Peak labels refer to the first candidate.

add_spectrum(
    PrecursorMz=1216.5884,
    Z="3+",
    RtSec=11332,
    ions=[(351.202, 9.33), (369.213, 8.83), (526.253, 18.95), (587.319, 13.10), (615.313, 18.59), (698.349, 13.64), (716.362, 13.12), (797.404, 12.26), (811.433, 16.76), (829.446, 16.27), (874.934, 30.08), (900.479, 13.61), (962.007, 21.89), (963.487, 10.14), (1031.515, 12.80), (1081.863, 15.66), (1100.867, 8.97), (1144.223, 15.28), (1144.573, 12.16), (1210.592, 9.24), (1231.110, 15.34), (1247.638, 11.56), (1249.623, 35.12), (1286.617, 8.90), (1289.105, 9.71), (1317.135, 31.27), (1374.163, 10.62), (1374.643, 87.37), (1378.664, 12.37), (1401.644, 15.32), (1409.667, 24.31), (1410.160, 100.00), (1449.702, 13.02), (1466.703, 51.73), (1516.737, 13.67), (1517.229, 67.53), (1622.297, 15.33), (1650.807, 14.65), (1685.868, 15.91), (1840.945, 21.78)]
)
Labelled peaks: 369.213 internal GPIT | 526.253 y4 | 587.319 a6 | 615.313 b6 | 698.349 b7-H2O | 716.362 b7 | 797.404 y7 | 811.433 b8-H2O | 829.446 b8 | 900.479 b9 | 1100.867 y31+++ | 1210.592 precursor-H2O+++ | 1231.110 y22++ | 1317.135 y24++ | 1374.643 y25++ | 1401.644 y26-NH3++ | 1410.160 y26++ | 1466.703 y27++ | 1517.229 y28++ | 1622.297 y30++ | 1650.807 y31++
Leading candidate: FAEGPITLAN[Deamidated]GDSFSLTSRPVSC[Carbamidomethyl]NQSIATVTYDK
Probability: 85%
PTMs: deamidation on N10 and carbamidomethylation on C23
Formula: C158H247N41O56S
Bonds covered: 10 of 33

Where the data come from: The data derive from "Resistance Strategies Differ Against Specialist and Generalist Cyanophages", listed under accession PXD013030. Conditions of this sample: organism: Synechococcus; treatment: uninfected. Peptides were generated by digestion with trypsin. The instrument was Q Exactive, and the fragmentation method was HCD.